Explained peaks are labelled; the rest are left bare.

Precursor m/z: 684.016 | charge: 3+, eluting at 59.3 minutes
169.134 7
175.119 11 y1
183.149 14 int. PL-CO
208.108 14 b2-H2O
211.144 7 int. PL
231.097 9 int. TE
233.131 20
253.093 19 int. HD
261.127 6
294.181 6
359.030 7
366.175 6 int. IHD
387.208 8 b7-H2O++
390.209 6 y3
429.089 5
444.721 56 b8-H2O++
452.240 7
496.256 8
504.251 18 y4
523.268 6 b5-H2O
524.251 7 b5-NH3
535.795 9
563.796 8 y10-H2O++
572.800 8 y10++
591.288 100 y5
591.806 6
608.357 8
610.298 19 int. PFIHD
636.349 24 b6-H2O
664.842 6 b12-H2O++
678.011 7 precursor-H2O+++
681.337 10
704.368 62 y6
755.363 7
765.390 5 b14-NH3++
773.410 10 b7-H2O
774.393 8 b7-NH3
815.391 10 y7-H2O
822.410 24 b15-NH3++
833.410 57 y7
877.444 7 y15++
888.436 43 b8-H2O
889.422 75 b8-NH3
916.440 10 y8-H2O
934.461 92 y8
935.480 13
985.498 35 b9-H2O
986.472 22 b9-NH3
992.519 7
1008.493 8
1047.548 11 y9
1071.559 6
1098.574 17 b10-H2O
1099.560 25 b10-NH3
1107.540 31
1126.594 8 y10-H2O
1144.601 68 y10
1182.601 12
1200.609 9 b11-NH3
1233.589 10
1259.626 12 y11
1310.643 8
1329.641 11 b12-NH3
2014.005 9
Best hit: QPAPFIHDPLTELSNNTR, 0.99
PTMs: none
Formula: C90H140N26O29
Matched intensity: 82%
Bonds covered: 11 of 17
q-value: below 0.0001
Source protein: SepB protein (SMACR_00002, A0A8S8ZIQ2)
Position in protein: 318-335
Protein's organism: Sordaria macrospora
Measured neutral mass: 2049.026 Da
Residues the ladder does not order: Q1-A3, P4-H7, N16-T17

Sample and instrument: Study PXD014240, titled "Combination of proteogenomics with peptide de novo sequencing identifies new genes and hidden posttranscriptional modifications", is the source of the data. This sample is of Sordaria macrospora origin. Sample conditions: strain: R19027 (wild type); genotype: wild type; genome: PRJNA391581; material: mycelium; time: 7 days; medium: BMM liquid medium; method: trypsin digestion, pH 8. Digestion enzyme: trypsin.